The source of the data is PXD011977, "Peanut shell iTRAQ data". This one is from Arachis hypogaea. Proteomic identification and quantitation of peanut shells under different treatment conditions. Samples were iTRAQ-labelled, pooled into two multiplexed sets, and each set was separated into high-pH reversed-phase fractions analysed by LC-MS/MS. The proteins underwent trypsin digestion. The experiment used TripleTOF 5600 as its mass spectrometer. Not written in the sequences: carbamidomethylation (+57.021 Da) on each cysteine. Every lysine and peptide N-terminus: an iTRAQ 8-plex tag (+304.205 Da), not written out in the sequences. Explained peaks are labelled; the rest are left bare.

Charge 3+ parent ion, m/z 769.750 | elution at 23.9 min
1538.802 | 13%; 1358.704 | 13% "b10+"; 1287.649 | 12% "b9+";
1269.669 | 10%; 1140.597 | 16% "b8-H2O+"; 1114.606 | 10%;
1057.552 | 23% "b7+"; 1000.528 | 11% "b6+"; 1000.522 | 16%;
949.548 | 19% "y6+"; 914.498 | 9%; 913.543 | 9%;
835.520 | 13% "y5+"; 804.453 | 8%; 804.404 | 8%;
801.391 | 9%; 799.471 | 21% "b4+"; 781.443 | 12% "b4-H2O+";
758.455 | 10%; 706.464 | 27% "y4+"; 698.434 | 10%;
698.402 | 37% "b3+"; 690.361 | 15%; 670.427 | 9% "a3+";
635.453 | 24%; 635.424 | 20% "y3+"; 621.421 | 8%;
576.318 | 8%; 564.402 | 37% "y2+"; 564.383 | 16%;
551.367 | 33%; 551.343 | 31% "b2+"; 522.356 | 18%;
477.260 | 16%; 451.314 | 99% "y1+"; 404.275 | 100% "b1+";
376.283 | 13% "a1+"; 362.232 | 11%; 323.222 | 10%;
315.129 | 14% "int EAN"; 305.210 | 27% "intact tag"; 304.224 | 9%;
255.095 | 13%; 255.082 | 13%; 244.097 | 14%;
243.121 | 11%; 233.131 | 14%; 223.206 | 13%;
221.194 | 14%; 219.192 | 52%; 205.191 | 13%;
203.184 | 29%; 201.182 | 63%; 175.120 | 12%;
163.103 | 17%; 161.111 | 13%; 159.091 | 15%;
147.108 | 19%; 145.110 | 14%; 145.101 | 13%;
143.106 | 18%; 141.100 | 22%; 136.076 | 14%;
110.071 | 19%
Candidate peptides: {"VFFTNSGTEANEAAIK": 0.99}
Modified residues: only the fixed ones
Cleavages seen: 13 of 15
Observed mass: 2306.228 Da
Order not fixed by the main ion series: N5-S6, T8-E9